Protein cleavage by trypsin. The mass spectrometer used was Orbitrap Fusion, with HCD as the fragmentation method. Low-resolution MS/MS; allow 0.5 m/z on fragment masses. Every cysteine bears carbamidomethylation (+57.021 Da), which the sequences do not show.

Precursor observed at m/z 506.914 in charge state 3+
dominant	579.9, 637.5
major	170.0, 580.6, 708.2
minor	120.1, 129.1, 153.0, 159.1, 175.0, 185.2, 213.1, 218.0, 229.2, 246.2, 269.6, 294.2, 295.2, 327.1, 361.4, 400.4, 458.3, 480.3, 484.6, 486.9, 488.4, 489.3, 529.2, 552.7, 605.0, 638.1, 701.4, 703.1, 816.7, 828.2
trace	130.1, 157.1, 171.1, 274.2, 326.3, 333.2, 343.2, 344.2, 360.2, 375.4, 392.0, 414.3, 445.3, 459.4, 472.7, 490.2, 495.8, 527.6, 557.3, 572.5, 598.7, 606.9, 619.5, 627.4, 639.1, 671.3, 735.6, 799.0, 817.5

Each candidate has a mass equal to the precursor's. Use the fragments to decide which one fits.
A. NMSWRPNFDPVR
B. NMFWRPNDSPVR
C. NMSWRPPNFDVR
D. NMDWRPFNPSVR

Choice D, NMDWRPFNPSVR.

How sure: 99%
Fragment assignments: y9^2 or b9^2 at 579.9, y10^2 at 637.5, y4 at 458.3, y11^2 or b5 at 703.1, y7 at 816.7, a2 at 218.0, y8^2 at 486.9, y1 at 175.0, imm(F) at 120.1, b4-H2O at 529.2, imm(W) at 159.1, y6^2 at 360.2, y4 M+1 at 459.4, y2 at 274.2, y7 M+1 at 817.5, a3 at 333.2